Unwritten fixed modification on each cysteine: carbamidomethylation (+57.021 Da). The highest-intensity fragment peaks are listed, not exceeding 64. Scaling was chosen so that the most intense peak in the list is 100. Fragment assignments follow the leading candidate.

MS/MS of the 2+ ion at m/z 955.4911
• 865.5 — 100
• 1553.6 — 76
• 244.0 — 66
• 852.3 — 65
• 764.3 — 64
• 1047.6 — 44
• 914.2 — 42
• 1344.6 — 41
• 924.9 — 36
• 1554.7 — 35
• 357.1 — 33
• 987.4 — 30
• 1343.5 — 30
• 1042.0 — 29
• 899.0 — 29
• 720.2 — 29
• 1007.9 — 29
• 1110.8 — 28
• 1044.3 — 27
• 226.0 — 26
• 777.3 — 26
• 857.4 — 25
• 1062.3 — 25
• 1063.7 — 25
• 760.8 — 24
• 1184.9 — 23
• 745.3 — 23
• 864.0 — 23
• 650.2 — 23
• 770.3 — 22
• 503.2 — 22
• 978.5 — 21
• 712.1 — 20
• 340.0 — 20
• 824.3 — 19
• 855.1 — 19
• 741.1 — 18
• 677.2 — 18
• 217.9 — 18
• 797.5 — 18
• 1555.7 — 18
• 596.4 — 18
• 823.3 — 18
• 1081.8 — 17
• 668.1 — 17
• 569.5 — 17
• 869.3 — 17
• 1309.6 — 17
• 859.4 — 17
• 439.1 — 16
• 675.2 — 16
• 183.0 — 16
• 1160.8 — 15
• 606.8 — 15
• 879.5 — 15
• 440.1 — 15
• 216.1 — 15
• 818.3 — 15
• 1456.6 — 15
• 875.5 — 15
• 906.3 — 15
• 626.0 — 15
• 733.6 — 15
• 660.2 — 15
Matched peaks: y4 (503.2), y6 +LE (745.3), y7 +N (859.4), y8 +Q (987.4), y11 +NNQ (1343.5), y12 +L (1456.6), y13 +P (1553.6), b2 +NE (244.0), b3 +I (357.1), b2-H2O (226.0), b3-NH3 (340.0), b7-H2O (777.3), b8-NH3 (906.3), a2 (216.1), y13 isotope (1554.7)
Putative peptide: NEIPLNNQQNLENTIR, 0.99
Chemical formula: C79H132N26O29
Intensity explained: 27%
Cleavages seen: 8 of 15
Protein's organism: Trichodesmium erythraeum
Measured neutral mass: 1908.968 Da
Residues the ladder does not order: N1-E2, N6-Q8, L11-E12, N13-R16

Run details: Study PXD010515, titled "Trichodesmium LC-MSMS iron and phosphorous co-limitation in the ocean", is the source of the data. Organism(s): Trichodesmium erythraeum IMS101. Sample conditions: strain: IMS101. The proteins had been digested by trypsin. Spectrometer: Orbitrap Fusion. Expect fragment mass errors of up to 0.5 m/z.